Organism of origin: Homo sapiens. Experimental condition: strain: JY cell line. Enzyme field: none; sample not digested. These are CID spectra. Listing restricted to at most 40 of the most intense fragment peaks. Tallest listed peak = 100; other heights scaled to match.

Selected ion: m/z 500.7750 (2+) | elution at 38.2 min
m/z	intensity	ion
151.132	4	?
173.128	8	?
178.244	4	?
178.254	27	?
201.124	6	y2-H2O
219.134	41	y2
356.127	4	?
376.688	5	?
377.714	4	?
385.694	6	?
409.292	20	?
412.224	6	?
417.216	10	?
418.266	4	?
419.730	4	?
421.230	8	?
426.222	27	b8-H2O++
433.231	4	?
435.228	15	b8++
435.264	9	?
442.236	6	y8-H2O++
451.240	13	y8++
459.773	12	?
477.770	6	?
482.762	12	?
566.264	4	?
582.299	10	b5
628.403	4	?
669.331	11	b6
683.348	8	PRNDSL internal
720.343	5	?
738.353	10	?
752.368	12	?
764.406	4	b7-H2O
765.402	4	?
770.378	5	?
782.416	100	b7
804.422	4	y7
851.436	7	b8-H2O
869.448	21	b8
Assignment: VPRNDSLSL 0.99
Chemical formula: C42H73N13O15
Theoretical neutral mass: 999.5349 Da
Precursor mass error: +0.5 ppm
Explained intensity: 58%
Cleavages seen: 6 of 8
Protein's organism: Homo sapiens
Observed mass: 999.535 Da
Residues the ladder does not order: R3-D5